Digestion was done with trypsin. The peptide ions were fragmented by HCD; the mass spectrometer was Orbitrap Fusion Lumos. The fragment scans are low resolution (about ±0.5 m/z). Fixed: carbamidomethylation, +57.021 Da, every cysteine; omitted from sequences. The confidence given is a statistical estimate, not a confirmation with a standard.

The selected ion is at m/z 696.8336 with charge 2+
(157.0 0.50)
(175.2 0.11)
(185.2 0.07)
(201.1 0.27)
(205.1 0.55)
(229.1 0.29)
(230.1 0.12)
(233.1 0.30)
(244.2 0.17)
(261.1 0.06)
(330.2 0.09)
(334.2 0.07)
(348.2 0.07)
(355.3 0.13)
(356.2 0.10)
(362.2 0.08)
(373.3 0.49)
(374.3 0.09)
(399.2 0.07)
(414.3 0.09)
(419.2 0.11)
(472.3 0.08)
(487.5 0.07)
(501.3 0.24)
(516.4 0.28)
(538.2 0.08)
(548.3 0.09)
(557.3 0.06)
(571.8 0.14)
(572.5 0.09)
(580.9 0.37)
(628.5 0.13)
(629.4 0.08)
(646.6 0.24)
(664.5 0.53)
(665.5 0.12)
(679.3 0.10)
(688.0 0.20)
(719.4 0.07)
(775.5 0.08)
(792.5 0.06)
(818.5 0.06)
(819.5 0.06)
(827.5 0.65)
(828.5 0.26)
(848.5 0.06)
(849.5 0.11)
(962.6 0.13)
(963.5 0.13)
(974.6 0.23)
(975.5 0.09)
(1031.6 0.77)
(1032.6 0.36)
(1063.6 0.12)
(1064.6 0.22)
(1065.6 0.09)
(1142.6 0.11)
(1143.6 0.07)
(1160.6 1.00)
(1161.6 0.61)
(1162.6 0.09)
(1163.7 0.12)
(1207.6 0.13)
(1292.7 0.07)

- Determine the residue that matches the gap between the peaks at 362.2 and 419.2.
  Difference 57.0, in line with glycine (G) (residue mass 57.0).

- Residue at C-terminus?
  R, that is, arginine.

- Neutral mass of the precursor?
  The neutral mass is 1391.653 Da, from (m/z − 1.00728) × 2.

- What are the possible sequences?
  TMEGFYYKPTR - 99%

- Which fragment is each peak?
  m/z 175.2: y1
m/z 373.3: y3
m/z 501.3: y4
m/z 664.5: y5
m/z 827.5: y6
m/z 414.3: y6 2+
m/z 974.6: y7
m/z 1031.6: y8
m/z 516.4: y8 2+
m/z 1160.6: y9
m/z 580.9: y9 2+
m/z 646.6: y10 2+
m/z 233.1: b2
m/z 362.2: b3
m/z 419.2: b4
m/z 157.0: y1-H2O
m/z 355.3: y3-H2O
m/z 1142.6: y9-H2O
m/z 548.3: b5-H2O
m/z 205.1: a2
m/z 334.2: a3
m/z 538.2: a5
m/z 688.0: prec-H2O 2+
m/z 374.3: y3 13C
m/z 665.5: y5 13C
m/z 828.5: y6 13C
m/z 975.5: y7 13C
m/z 1032.6: y8 13C
m/z 1161.6: y9 13C

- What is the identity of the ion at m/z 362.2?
  m/z 362.2 = b3; the first 3 residues (TME), charge 1+.

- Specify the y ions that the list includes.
  y1, y3, y4, y5, y6, y7, y8, y9 and y10.

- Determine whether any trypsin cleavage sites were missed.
  Missed sites: 0.